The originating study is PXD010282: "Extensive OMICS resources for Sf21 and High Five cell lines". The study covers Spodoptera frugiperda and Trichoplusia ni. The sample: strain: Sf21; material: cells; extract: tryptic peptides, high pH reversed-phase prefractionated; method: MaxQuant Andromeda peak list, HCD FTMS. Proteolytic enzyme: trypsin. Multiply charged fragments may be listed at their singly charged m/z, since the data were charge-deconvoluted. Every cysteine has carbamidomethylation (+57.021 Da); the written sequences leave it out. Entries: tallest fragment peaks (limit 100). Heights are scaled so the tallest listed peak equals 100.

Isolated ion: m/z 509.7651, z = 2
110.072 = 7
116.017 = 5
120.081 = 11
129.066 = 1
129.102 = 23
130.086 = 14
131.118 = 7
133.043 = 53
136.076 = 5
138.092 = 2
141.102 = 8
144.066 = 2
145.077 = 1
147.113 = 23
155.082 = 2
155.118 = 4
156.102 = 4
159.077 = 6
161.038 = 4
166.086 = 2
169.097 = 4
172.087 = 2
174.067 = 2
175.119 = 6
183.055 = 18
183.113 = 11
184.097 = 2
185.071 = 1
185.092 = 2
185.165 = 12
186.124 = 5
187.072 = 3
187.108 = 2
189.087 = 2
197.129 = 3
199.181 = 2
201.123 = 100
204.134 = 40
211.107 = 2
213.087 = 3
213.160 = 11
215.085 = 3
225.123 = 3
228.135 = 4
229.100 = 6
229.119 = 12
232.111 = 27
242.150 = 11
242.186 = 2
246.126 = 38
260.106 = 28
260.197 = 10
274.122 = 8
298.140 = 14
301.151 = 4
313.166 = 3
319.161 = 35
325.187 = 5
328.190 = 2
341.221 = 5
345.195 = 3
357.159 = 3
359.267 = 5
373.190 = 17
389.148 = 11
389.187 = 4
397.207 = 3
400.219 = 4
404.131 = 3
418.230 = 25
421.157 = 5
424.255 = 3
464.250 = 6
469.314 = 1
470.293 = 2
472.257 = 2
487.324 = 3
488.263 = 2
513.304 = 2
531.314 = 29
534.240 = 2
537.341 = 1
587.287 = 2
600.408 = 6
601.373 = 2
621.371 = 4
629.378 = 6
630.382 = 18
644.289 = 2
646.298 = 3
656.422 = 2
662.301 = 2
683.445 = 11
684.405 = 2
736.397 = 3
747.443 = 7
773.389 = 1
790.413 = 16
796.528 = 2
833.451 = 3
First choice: DLCVIVDGK
Assignment confidence: 99%
PTMs: only the fixed ones
Precursor mass error: -0.8 ppm
Share of listed intensity explained: 51%
Bond coverage: 7 of 8
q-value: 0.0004
Measured neutral mass: 1017.516 Da
Ions assigned: 147.113 is y1, 204.134 is y2, 319.161 is y3, 418.230 is y4, 531.314 is y5, 630.382 is y6, 790.413 is y7, 229.119 is b2, 389.148 is b3, 129.102 is y1-H2O, 130.086 is y1-NH3, 186.124 is y2-H2O, 187.108 is y2-NH3, 301.151 is y3-H2O, 400.219 is y4-H2O, 513.304 is y5-H2O, 773.389 is y7-NH3, 211.107 is b2-H2O, 201.123 is a2, 373.190 is int LCV, 472.257 is int CVIV, 133.043 is immonium C(cam)